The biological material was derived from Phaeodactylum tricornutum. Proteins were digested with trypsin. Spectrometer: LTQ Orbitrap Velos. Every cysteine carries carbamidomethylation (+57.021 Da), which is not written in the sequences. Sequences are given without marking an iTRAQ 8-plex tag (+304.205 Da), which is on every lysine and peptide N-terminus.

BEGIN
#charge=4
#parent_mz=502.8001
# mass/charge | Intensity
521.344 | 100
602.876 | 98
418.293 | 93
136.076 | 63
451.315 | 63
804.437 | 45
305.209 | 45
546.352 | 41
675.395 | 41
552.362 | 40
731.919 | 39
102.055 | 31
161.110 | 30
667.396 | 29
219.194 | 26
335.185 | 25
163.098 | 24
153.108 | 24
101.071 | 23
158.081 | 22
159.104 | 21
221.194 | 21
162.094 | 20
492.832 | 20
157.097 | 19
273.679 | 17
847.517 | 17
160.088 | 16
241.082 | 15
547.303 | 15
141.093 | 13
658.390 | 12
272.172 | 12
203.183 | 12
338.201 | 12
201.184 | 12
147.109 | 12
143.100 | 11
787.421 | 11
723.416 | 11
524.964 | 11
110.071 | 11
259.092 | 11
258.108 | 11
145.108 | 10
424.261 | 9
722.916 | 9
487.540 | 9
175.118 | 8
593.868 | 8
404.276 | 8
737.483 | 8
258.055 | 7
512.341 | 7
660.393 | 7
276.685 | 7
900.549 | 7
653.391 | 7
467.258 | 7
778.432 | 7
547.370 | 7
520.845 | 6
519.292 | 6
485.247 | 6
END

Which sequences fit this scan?
LQEEYGKTK
Confidence: 0.99

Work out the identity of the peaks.
451.315 is y_1, 552.362 is y_2, 276.685 is y_2++, 492.832 is y_3++, 521.344 is y_4++, 602.876 is y_5++, 667.396 is y_6++, 731.919 is y_7++, 418.293 is b_1, 546.352 is b_2, 675.395 is b_3, 804.437 is b_4, 512.341 is y_4-H2O++, 593.868 is y_5-H2O++, 658.390 is y_6-H2O++, 722.916 is y_7-H2O++, 241.082 is int(EE-H2O), 258.108 is int(QE), 259.092 is int(EE), 653.391 is int(YGK), 101.071 is Imm-Q, 102.055 is Imm-E, 136.076 is Imm-Y, 305.209 is whole tag, 723.416 is y_7-H2O++ iso1